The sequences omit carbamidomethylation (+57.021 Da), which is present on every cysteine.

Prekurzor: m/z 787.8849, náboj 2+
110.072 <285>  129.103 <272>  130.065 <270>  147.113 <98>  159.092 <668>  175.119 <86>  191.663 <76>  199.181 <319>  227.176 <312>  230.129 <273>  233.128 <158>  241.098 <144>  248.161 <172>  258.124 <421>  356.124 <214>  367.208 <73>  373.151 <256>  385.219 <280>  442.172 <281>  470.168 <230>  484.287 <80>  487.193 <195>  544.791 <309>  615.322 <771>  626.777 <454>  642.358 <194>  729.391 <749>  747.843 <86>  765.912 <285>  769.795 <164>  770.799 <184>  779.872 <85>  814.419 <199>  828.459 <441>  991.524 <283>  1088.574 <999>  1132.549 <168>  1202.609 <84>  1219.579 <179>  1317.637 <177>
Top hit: WADNPYVSGTVHTK
How sure: 99%
Mods: none | Calculated mass: 1573.7525 Da | Matched intensity: 60% | Protein match: VPS10 domain-containing receptor SorCS2 (SORCS2, Q96PQ0)
Fragment assignments: 110.07 imm(H), 129.10 y1-H2O, 147.11 y1, 159.09 imm(W), 230.13 a2, 248.16 y2, 258.12 b2, 367.21 y3-H2O, 373.15 b3, 385.22 y3, 470.17 b4-NH3, 484.29 y4, 487.19 b4, 544.79 y10²⁺, 642.36 y6, 729.39 y7, 828.46 y8, 991.52 y9, 1088.57 y10, 1202.61 y11, 1317.64 y12

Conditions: The origin of the sample is Homo sapiens. The sample: material: kidney tissue; method: LC-MS/MS, Q Exactive HF. For digestion, trypsin was used. MS2 fragmentation method: HCD.